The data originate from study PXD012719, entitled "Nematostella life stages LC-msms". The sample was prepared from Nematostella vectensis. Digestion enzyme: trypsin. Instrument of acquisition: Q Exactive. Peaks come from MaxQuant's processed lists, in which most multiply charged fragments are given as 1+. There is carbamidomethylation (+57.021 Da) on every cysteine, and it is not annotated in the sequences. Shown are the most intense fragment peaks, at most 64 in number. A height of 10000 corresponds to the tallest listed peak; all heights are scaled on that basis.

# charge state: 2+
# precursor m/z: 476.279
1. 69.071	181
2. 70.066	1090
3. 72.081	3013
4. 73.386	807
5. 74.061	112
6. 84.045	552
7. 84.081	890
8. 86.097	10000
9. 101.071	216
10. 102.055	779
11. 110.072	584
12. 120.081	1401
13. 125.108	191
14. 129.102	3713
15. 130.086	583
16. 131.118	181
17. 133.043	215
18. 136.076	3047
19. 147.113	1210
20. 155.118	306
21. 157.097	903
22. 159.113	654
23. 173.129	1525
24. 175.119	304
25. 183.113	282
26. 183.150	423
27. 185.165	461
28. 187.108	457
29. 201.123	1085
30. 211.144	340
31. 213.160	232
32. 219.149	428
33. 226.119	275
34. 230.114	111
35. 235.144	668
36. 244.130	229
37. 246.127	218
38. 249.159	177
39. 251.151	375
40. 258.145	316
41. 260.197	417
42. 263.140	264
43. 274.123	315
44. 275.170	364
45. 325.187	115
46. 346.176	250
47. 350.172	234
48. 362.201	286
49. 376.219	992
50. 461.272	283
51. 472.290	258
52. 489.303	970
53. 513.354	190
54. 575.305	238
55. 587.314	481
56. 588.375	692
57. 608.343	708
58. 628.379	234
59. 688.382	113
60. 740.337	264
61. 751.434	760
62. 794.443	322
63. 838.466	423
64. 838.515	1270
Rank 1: LSYVLTQK (confidence 0.99)
Modifications: none; Monoisotopic mass: 950.5437 Da; Intensity explained: 67%; Cleavages seen: 7 of 7; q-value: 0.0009; Species: Nematostella vectensis; Order not fixed by the main ion series: none
Identified fragments:
ion	m/z
imm(L/I)	86.097
y1-H2O	129.102
imm(Y)	136.076
imm(V)	72.081
a2	173.129
y1	147.113
b2	201.123
y3	376.219
y4	489.303
imm(K-NH3)	84.081
y6	751.434
y5	588.375
internal-YV-CO	235.144
y1-NH3	130.086
imm(Q-NH3)	84.045
internal-VL-CO	185.165
y7	838.466
y2	275.170
y2-NH3	258.145
b2-H2O	183.113
internal-YV	263.140
b3-H2O	346.176
internal-SYV	350.172
internal-VL	213.160
imm(Q)	101.071
imm(T)	74.061
internal-TQ	230.114